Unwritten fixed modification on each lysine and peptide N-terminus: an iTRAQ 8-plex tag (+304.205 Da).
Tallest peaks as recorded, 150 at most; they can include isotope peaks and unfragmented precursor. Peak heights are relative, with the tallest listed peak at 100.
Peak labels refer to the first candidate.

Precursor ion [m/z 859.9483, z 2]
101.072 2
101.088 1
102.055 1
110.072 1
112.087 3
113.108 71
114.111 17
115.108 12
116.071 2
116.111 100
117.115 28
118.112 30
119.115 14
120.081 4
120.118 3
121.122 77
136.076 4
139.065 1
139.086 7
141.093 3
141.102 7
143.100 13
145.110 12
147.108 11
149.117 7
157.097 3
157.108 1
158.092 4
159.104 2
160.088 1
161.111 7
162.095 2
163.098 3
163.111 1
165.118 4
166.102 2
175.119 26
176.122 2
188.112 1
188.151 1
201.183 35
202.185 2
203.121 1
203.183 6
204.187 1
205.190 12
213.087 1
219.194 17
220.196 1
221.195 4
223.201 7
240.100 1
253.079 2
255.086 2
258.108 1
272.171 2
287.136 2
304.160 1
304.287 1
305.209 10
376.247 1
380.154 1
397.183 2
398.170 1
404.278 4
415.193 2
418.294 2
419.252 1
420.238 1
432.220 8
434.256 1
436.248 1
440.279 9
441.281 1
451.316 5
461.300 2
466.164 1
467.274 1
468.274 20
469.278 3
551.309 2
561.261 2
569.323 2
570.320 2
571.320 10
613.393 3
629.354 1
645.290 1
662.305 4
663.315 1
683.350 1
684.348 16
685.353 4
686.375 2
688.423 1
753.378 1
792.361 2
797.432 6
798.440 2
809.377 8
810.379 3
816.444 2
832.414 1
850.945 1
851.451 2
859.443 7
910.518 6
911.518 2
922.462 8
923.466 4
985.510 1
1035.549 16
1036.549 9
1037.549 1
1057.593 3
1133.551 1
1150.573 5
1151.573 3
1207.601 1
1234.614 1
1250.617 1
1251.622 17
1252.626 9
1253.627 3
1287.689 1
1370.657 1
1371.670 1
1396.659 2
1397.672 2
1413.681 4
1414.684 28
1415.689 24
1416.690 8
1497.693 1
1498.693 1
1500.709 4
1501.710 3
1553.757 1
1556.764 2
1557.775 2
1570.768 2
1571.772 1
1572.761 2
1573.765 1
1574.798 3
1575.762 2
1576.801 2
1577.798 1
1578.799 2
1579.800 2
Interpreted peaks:
y1	175.119
y2	304.160
y3	432.220
y4	561.261
y5	662.305
y6	809.377
y7	922.462
y8	1035.549
y9	1150.573
y10	1251.622
b1	468.274
b2	569.323
b3	684.348
b4	797.432
b5	910.518
b6	1057.593
b8	1287.689
y1-H2O	157.108
y1-NH3	158.092
y2-NH3	287.136
y3-NH3	415.193
y5-NH3	645.290
y6-NH3	792.361
y9-NH3	1133.551
b2-H2O	551.309
a1	440.279
precursor-H2O(2+)	850.945
Imm-Q	101.072
Imm-E	102.055
Imm-R-NH3	112.087
Imm-Y	136.076
reporter	113.108
reporter	114.111
reporter	115.108
reporter	116.111
reporter	117.115
reporter	118.112
reporter	119.115
reporter	120.118
reporter	121.122
y1+i	176.122
a1+i	441.281
b1+i	469.278
b3+i	685.353
b4+i	798.440
y6+i	810.379
precursor-H2O(2+)+i	851.451
b5+i	911.518
y7+i	923.466
y8+i	1036.549
y8+2i	1037.549
y9+i	1151.573
y10+i	1252.626
y10+2i	1253.627
Rank 1: YTDILFTEQER
ID confidence: 0.99
Mods: only the fixed ones; Formula: C70[13C]7H119N18[15N]O25; Monoisotopic mass: 1717.8830 Da; Precursor mass error: -0.5 ppm; Bond coverage: 10 of 10; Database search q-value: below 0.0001; Source protein: 116 kDa U5 small nuclear ribonucleoprotein component (A0A3Q1GXG2); Organism: Acanthochromis polyacanthus

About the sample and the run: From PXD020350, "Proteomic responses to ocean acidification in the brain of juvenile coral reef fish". The material is from Acanthochromis polyacanthus. Sample conditions: material: whole brain; time: juvenile, 5 weeks old; extract: protein, tryptic peptides, SCX fractionated; mixed channels: control and elevated CO2 (short-term, long-term, inter-generational) for sensitive and tolerant parental phenotypes. Proteolytic enzyme: trypsin. What were the spectra measured on? Q Exactive HF.